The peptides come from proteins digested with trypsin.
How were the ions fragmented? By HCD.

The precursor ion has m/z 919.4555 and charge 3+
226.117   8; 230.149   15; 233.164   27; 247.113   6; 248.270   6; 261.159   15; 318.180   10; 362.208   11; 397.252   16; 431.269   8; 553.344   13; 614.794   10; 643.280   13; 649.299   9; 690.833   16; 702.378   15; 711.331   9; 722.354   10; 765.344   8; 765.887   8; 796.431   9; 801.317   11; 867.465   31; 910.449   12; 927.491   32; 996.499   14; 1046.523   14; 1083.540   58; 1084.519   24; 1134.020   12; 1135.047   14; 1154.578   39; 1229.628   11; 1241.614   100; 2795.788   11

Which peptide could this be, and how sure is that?
IFTKPDPQWDSTVSASEAENGVHLK, probability 99%

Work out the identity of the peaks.
1241.614: y12
1083.540: y10
1154.578: y11
927.491: b8
867.465: y8
233.164: a2
397.252: y3
230.149: TK internal
702.378: b6
261.159: b2
996.499: y9
553.344: y5
1134.020: y21^2
910.449: b8-17
362.208: b3
614.794: b10^2
796.431: y7
226.117: PQ internal

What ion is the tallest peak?
m/z 1241.614 is identified as y12, representing the last 12 residues (SASEAENGVHLK), charge 1+.